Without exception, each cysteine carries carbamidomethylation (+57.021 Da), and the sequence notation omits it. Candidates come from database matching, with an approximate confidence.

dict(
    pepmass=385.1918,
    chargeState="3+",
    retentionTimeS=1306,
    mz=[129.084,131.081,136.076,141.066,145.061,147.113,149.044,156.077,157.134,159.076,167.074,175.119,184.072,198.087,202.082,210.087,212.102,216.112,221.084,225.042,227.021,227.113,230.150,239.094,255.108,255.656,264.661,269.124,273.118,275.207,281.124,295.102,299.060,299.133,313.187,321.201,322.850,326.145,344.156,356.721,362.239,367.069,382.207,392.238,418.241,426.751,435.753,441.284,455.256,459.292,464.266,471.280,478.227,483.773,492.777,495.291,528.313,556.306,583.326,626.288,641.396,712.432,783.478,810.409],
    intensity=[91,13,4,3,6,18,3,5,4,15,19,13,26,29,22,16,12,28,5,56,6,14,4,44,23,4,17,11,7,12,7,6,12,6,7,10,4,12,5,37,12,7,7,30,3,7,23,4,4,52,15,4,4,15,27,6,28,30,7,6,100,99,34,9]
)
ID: AGGSAALS[Phospho]PSKK - 0.99
Modified residues: phosphorylation on S8; Molecular formula: C45H81N14O19P; Theoretical neutral mass: 1152.5540 Da; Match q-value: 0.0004; Observed mass: 1152.554 Da; Residues the ladder does not order: A1-S4, A6-L7
Interpreted peaks:
641.396,y(6)-H3PO4
712.432,y(7)-H3PO4
459.292,y(4)
356.721,y(7)-H3PO4++
783.478,y(8)-H3PO4
392.238,y(8)-H3PO4++
528.313,y(5)-H3PO4
492.777,y(11)-H3PO4++
184.072,internal GGS-H2O
435.753,y(9)-H3PO4++
255.108,b(4)-H2O
202.082,internal GGS
147.113,y(1)
264.661,y(5)-H3PO4++
464.266,y(10)-H3PO4++
159.076,internal SA
131.081,internal SA-CO
326.145,b(5)-H2O
362.239,y(3)
275.207,y(2)
321.201,y(6)-H3PO4++
810.409,y(7)
273.118,b(4)
313.187,internal PSK
145.061,internal GS
626.288,y(5)
344.156,b(5)
441.284,y(4)-H2O
230.150,y(4)++
141.066,internal SA-H2O

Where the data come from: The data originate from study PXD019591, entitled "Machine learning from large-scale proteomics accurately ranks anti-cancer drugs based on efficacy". Organism(s): Homo sapiens. Conditions of this sample: material: cancer cell line. Protein cleavage by trypsin. The instrument used was Q Exactive Plus.